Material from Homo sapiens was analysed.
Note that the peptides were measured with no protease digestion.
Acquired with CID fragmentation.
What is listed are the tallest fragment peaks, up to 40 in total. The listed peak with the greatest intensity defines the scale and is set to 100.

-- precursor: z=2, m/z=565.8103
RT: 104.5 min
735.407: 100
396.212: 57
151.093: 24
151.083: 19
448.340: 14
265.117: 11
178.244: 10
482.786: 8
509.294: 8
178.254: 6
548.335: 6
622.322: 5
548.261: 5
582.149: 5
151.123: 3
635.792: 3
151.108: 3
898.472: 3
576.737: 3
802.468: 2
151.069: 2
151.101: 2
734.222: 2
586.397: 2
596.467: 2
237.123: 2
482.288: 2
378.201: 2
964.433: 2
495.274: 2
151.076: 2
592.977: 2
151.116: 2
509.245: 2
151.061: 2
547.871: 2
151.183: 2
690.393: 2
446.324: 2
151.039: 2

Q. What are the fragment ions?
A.
| m/z | ion |
|---|---|
| 735.407 | b6 |
| 396.212 | y3 |
| 265.117 | int. YT |
| 509.294 | y4 |
| 622.322 | b5 |
| 898.472 | b7 |
| 802.468 | y7-H2O |
| 237.123 | int. YT-CO |
| 378.201 | y3-H2O |
| 509.245 | b4 |

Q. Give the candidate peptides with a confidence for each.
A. FYPTLLYTL [0.99]